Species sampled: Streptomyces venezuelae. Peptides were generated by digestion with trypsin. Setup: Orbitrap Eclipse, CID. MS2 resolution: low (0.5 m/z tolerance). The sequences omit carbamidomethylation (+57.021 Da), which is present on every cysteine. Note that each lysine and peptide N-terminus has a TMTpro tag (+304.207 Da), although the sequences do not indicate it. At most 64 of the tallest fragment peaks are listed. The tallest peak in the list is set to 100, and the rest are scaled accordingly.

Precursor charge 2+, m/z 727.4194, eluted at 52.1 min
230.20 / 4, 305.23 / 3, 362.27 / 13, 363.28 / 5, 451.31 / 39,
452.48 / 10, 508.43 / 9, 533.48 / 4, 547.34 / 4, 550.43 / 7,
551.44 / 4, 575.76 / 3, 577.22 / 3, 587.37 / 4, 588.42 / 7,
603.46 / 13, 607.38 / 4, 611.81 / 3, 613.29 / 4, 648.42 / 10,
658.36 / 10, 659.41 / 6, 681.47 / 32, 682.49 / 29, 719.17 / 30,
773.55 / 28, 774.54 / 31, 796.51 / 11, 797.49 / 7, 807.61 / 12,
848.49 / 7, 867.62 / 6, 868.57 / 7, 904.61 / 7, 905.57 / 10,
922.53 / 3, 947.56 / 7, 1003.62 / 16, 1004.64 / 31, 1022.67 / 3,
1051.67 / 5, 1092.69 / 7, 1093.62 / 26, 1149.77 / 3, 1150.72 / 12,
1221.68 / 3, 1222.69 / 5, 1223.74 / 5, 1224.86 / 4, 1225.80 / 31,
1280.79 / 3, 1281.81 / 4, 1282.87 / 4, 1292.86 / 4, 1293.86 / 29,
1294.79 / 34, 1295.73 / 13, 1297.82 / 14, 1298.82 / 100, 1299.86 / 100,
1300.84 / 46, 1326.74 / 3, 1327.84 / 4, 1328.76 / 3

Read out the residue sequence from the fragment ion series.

In neutral form, the 2+ precursor at m/z 727.4194 has a mass of 1452.824 Da.

Here is the y series, read from the C-terminus and starting from water plus a proton (19.018):
y1 451.31: +432.29 = K(+304.21)
y2 550.43: +99.12 = V
y3 681.47: +131.04 = M
y4 796.51: +115.04 = D
y5 867.62: +71.11 = A
y7 1092.69: +225.07 = a gap that could be P + Q
The whole peptide (MH+) lies 361.14 above the last y ion, matching G with the terminal +304.21

In the b series, reading runs from the N-terminus and begins at a proton (1.007):
b1 362.27: +361.26 = G with the terminal +304.21
b3 587.37: +225.10 = a gap that could be P + Q
b4 658.36: +70.99 = A
b5 773.55: +115.19 = D
b6 904.61: +131.06 = M
b7 1003.62: +99.01 = V
Interval from the last b ion to the full peptide (MH+ less H2O): 432.20 = K(+304.21)

So far the sequence reads G[225.10]ADMVK, with masses in place of the unread parts.

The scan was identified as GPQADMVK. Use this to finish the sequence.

PQ accounts for the 225.10 gap (calc. 225.111).
Total: 1452.826 Da calculated, 1452.824 Da from the precursor.

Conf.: very strong
Fragment annotation:
451.31 → y1
550.43 → y2
681.47 → y3
796.51 → y4
867.62 → y5
1092.69 → y7
362.27 → b1
587.37 → b3
658.36 → b4
773.55 → b5
904.61 → b6
1003.62 → b7
533.48 → y2-17
452.48 → y1 13C
551.44 → y2 13C
797.49 → y4 13C